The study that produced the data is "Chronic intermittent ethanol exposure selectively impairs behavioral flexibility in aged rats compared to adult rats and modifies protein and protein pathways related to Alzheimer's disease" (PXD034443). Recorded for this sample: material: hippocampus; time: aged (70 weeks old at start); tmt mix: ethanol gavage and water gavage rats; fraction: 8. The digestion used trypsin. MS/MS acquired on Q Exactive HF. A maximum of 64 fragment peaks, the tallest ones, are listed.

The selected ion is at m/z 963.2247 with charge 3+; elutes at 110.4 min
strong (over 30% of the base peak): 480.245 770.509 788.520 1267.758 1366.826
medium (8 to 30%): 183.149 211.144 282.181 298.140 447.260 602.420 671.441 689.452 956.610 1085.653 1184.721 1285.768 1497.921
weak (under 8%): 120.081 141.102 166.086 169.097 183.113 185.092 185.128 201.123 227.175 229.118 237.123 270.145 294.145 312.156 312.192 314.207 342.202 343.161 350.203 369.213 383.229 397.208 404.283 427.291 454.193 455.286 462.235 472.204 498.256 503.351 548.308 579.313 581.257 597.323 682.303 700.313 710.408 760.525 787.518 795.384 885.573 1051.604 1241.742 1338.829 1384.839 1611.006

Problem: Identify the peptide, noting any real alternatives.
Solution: [+304.2071]-VVVSVPAEVTVILLDIEGTTTPIAF (confidence 99%)

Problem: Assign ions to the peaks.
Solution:
Imm-F 120.081
int. PA-CO 141.102
y1 166.086
int. PA 169.097
int. VT-H2O 183.113
int. PI-CO 183.149
int. IA 185.128
int. VT 201.123
int. PI 211.144
int. IL 227.175
int. EV 229.118
y2 237.123
int. PIA 282.181
int. PAE 298.140
int. TPI 312.192
int. TVI 314.207
int. LLD 342.202
int. VSVP 383.229
int. VPAE 397.208
b1 404.283
int. TVIL 427.291
y4 447.260
int. ILLD 455.286
int. PAEVT 498.256
b2 503.351
y5 548.308
int. PAEVTV 597.323
b3 602.420
b4-H2O 671.441
b4 689.452
a5 760.525
b5-H2O 770.509
b5 788.520
b6 885.573
b7 956.610
b8 1085.653
b9 1184.721
b10-H2O 1267.758
b10 1285.768
b11-H2O 1366.826
b11 1384.839
b12 1497.921
b13 1611.006